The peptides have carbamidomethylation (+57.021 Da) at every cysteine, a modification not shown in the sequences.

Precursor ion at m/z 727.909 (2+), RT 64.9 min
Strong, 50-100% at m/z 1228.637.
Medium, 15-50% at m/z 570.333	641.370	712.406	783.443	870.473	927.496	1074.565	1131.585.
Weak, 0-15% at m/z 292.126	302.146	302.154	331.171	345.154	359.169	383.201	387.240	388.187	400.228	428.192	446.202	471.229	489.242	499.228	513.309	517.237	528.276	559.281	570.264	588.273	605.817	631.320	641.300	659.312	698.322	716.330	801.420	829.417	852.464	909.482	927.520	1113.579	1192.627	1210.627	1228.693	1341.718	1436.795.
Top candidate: LLPGFGSAAAGLPQR
ID confidence: secure
Modified residues: none
Elemental formula: C66H107N19O18
Monoisotopic mass: 1453.8041 Da
Share of listed intensity explained: 87%
Backbone bonds with an ion: 12 of 14
From protein: Vitellogenin-2-like (LOC116055329, A0A8D0ADA5)
Residues: 494-508
Order taken from the database: P13-R15
Peak assignments:
400.23 y3
513.31 y4
570.33 y5
641.37 y6
712.41 y7
783.44 y8
870.47 y9
927.50 y10
1074.57 y11
1131.59 y12
1228.64 y13
1341.72 y14
383.20 y3-NH3
852.46 y9-H2O
909.48 y10-H2O
1113.58 y12-H2O
1210.63 y13-H2O
605.82 y13-H2O(2+)
292.13 int(FGS)
302.15 int(PGF)
359.17 int(PGFG)
446.20 int(PGFGS)
517.24 int(PGFGSA)

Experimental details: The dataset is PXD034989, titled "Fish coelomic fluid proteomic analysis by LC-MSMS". The sample was digested using trypsin. Measured on timsTOF Pro.